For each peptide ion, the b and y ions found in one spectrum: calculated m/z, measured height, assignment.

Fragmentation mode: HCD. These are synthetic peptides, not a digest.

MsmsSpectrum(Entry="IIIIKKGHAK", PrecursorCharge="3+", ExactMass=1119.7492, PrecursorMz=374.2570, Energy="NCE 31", peak_list=[(147.1128, 190, "y1"), (218.1499, 150, "y2"), (227.1754, 509, "b2"), (270.6663, 10, "y5(2+)"), (334.7137, 310, "y6(2+)"), (340.2595, 30, "b3"), (355.2088, 90, "y3"), (391.2558, 490, "y7(2+)"), (412.2303, 310, "y4"), (447.7978, 999, "y8(2+)"), (504.3398, 440, "y9(2+)"), (540.3253, 629, "y5"), (668.4202, 899, "y6"), (781.5043, 470, "y7"), (894.5883, 40, "y8")])

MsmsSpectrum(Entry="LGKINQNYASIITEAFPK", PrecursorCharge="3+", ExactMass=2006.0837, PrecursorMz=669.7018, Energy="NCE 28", peak_list=[(147.1128, 60, "y1"), (171.1128, 30, "b2"), (244.1656, 430, "y2"), (299.2078, 50, "b3"), (346.6843, 20, "y6(2+)"), (384.7218, 120, "b7(2+)"), (391.2340, 170, "y3"), (403.2263, 60, "y7(2+)"), (412.2918, 50, "b4"), (459.7684, 20, "y8(2+)"), (462.2711, 170, "y4"), (466.2534, 150, "b8(2+)"), (501.7720, 90, "b9(2+)"), (526.3348, 50, "b5"), (545.2880, 150, "b10(2+)"), (591.3137, 200, "y5"), (601.8300, 60, "b11(2+)"), (620.3346, 20, "y11(2+)"), (654.3933, 90, "b6"), (658.3721, 40, "b12(2+)"), (692.3614, 999, "y6"), (708.8959, 40, "b13(2+)"), (768.4363, 200, "b7"), (805.4454, 989, "y7"), (808.9358, 30, "b15(2+)"), (882.4700, 10, "b16(2+)"), (918.5295, 230, "y8"), (931.4996, 110, "b8"), (947.5071, 30, "y17(2+)"), (1002.5367, 130, "b9"), (1005.5615, 769, "y9"), (1076.5986, 320, "y10"), (1089.5687, 180, "b10"), (1202.6528, 110, "b11"), (1239.6620, 30, "y11")])

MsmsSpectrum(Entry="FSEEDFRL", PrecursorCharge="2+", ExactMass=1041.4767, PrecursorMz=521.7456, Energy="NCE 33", peak_list=[(235.1077, 310, "b2"), (288.2030, 70, "y2"), (435.2714, 569, "y3"), (550.2984, 250, "y4"), (679.3409, 450, "y5"), (808.3835, 719, "y6"), (895.4156, 999, "y7")])

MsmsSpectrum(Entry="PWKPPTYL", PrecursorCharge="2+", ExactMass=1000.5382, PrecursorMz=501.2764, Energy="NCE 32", peak_list=[(132.1019, 330, "y1"), (284.1393, 260, "b2"), (295.1652, 190, "y2"), (354.1974, 40, "b6(2+)"), (412.2343, 90, "b3"), (435.7291, 70, "b7(2+)"), (493.2657, 70, "y4"), (509.2871, 40, "b4"), (590.3184, 999, "y5"), (707.3875, 80, "b6"), (718.4134, 330, "y6"), (904.4927, 180, "y7")])

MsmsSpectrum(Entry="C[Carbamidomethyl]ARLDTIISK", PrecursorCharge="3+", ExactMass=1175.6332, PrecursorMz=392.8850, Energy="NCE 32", peak_list=[(147.1128, 400, "y1"), (174.1181, 20, "y3(2+)"), (194.5917, 50, "b3(2+)"), (232.0750, 20, "b2"), (234.1448, 999, "y2"), (308.6472, 110, "b5(2+)"), (347.2289, 539, "y3"), (359.1711, 30, "b6(2+)"), (388.1761, 150, "b3"), (460.3130, 100, "y4"), (501.2602, 50, "b4"), (508.8086, 120, "y9(2+)"), (561.3607, 60, "y5"), (616.2872, 480, "b5"), (676.3876, 20, "y6"), (717.3348, 470, "b6"), (830.4189, 170, "b7")])

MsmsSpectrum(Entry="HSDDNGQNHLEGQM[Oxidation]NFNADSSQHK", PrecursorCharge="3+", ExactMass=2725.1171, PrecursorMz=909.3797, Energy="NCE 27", peak_list=[(147.1128, 143, "y1"), (225.0982, 666, "b2"), (284.1717, 380, "y2"), (340.1252, 190, "b3"), (412.2303, 143, "y3"), (455.1521, 428, "b4"), (503.1921, 666, "b9(2+)"), (559.7341, 523, "b10(2+)"), (586.2944, 571, "y5"), (624.2554, 999, "b11(2+)"), (652.7662, 143, "b12(2+)"), (701.3213, 238, "y6"), (716.7955, 428, "b13(2+)"), (740.3177, 238, "y13(2+)"), (754.2751, 143, "b7"), (772.3584, 190, "y7"), (790.3132, 333, "b14(2+)"), (847.3346, 428, "b15(2+)"), (868.3180, 190, "b8"), (886.4013, 523, "y8"), (920.8688, 380, "b16(2+)"), (929.9105, 380, "y16(2+)"), (977.8903, 238, "b17(2+)"), (986.9319, 190, "y17(2+)"), (1005.3769, 285, "b9"), (1013.4088, 190, "b18(2+)"), (1033.4697, 190, "y9"), (1070.9224, 571, "b19(2+)"), (1118.4609, 190, "b10"), (1136.4934, 285, "y20(2+)"), (1147.5127, 333, "y10"), (1194.0070, 143, "y21(2+)"), (1221.9836, 333, "b22(2+)"), (1247.5035, 238, "b11"), (1251.5204, 523, "y22(2+)"), (1294.5481, 285, "y11"), (1295.0364, 571, "y23(2+)"), (1479.6282, 238, "y13"), (1608.6707, 190, "y14")])